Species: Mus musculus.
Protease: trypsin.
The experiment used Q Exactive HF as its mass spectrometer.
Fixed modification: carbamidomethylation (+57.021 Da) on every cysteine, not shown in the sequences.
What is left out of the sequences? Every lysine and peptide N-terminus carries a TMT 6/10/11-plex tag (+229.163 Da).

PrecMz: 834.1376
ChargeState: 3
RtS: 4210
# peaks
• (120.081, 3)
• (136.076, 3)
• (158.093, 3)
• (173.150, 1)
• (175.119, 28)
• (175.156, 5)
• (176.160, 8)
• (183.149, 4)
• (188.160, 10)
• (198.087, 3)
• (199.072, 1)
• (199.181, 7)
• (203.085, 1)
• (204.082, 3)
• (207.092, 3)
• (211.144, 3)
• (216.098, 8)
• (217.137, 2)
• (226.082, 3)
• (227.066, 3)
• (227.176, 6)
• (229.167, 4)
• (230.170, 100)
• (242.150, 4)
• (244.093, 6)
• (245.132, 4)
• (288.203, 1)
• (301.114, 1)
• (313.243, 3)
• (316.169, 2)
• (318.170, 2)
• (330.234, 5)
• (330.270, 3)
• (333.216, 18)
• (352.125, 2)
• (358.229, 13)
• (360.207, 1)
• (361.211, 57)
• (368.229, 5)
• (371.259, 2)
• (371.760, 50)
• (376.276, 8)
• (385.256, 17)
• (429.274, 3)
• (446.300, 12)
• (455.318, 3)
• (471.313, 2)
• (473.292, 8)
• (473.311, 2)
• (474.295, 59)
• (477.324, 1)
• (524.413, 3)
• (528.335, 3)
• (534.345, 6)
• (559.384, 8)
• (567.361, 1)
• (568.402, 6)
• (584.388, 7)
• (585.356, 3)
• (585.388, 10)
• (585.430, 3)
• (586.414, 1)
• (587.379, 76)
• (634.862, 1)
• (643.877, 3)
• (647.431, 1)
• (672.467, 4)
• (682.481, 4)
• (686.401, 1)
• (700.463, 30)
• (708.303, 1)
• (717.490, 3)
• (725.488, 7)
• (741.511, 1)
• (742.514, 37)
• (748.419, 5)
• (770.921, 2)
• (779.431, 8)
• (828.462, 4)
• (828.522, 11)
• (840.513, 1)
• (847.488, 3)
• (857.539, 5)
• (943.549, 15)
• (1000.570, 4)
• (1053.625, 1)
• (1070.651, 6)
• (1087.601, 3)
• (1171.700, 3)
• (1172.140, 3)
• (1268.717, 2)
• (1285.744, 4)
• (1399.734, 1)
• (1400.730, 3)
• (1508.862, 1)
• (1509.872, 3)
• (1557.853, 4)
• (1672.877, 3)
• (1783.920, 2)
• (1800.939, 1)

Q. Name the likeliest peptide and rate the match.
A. MILIQDGSQNTNVDKPLR
Match confidence: 99%

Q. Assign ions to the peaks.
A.
ion	m/z
cleaved tag	230.170
b3	587.379
b2	474.295
b1	361.211
y4++	371.760
y4	742.514
b4	700.463
y1	175.119
a1	333.216
y3	385.256
b6	943.549
a2	446.300
b5	828.522
internal DK	473.292
y12++	779.431
internal SQ	216.098
a3	559.384
y4-NH3	725.488
internal IL-CO	199.181
internal KPL	568.402
y7	1070.651
internal QD	244.093
internal IL	227.176
y5	857.539
y3-NH3	368.229
internal PL-CO	183.149
y9	1285.744
a4	672.467
parent-NH3+++	828.462
y12	1557.853
internal IQ	242.150
b7	1000.570
internal PL	211.144
b8	1087.601
y5++	429.274
y13	1672.877
y1-NH3	158.093
internal SQ-H2O	198.087
internal KP	455.318
y8	1171.700
y14-NH3	1783.920
y9-NH3	1268.717
y12-NH3++	770.921
y7-NH3	1053.625
internal QDG	301.114
y5-NH3	840.513
y2	288.203
y14	1800.939
internal NVDK	686.401
y9-NH3++	634.862
Probable second peptide in the scan: QLGGYVATIGTK, charge 2, m/z 833.50; its peaks: y1 376.276, b2 471.313, y2 477.324, b3 528.335, y3 534.345, b4 585.356, y4 647.431, b5 748.419, b6 847.488